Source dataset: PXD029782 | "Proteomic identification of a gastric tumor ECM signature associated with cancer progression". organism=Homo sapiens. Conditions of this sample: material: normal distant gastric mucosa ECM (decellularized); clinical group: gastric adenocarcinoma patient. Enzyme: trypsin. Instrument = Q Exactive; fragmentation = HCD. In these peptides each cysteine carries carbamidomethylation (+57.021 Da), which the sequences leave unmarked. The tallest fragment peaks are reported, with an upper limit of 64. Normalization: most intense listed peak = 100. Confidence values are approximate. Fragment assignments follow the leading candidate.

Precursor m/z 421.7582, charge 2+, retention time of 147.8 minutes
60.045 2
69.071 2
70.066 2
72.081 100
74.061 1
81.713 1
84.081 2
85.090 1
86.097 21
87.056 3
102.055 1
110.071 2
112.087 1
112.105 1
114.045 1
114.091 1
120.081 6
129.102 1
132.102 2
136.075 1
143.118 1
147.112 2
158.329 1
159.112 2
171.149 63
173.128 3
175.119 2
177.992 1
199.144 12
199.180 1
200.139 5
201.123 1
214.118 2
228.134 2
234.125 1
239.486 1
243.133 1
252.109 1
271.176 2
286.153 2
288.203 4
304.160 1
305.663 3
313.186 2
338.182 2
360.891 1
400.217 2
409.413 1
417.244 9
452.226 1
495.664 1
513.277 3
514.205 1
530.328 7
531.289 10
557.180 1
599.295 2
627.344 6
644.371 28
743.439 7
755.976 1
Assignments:
| m/z | ion |
|---|---|
| 132.102 | y1 +L |
| 288.203 | y2 +R |
| 417.244 | y3 +E |
| 530.328 | y4 +L |
| 644.371 | y5 +N |
| 743.439 | y6 +V |
| 199.144 | b2 +VV |
| 313.186 | b3 +N |
| 114.091 | y1-H2O |
| 271.176 | y2-NH3 |
| 400.217 | y3-NH3 |
| 627.344 | y5-NH3 |
| 171.149 | a2 |
| 200.139 | NL-CO internal |
| 214.118 | VN internal |
| 228.134 | NL internal |
| 243.133 | LE internal |
| 286.153 | ER internal |
| 513.277 | NLER internal |
| 72.081 | imm(V) |
| 86.097 | imm(L/I) |
| 87.056 | imm(N) |
| 102.055 | imm(E) |
| 112.087 | imm(R-NH3) |
Match: VVNLERL, 99%
PTMs: none
Formula: C37H67N11O11
Error: -0.4 ppm
Intensity explained: 81%
From protein: Collagen alpha-3(VI) chain (COL6A3, P12111)
Location: 1985-1991
Species: Homo sapiens
Observed mass: 841.502 Da
Stretches of unproven order: none